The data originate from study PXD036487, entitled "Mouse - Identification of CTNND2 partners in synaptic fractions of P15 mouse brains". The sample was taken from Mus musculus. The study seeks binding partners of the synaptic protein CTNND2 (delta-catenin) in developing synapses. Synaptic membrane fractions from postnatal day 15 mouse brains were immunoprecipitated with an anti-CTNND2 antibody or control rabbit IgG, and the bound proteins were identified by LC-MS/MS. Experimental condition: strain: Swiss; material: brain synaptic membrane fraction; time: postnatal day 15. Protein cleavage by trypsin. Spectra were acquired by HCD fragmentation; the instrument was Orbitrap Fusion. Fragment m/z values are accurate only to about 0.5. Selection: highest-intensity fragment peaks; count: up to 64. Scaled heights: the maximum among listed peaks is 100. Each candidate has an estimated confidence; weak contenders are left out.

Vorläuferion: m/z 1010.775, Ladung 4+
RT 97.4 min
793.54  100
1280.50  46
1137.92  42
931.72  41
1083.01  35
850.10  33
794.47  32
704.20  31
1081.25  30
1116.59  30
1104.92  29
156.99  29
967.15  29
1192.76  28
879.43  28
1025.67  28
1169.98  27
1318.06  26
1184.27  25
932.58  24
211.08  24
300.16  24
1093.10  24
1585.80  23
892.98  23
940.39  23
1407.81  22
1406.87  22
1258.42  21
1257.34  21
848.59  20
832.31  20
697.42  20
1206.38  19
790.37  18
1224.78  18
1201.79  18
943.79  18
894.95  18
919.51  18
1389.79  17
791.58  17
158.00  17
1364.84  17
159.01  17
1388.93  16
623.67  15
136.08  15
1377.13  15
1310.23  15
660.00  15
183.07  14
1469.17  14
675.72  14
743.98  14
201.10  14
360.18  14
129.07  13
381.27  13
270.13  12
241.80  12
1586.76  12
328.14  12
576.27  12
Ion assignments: 697.42 [y5+], 940.39 [y7+], 660.00 [y11++], 1137.92 [y21++], 1318.06 [y24++], 201.10 [b2+], 1406.87 [b16+], 704.20 [b16++], 183.07 [b2-H2O+], 1585.80 [b18-NH3+], 270.13 [b3-H2O+ or y2-H2O+], 1389.79 [y26++ or b16-NH3+], 136.08 [immonium Y], 1407.81 [b16+ isotope]
What it could be:
- LSSGPSGRPAPLAAGSPVYLDLAYLPGGGAGHLDQN[Deamidated]FFLR	30%
- LSSGPSGRPAPLAAGSPVYLDLAYLPGGGAGHLDQNFFLR isolated at M+1	30%
- LSSGPSGRPAPLAAGSPVYLDLAYLPGGGAGHLDQNFFLR[Deamidated]	10%
Precursor neutral mass: 4039.071 Da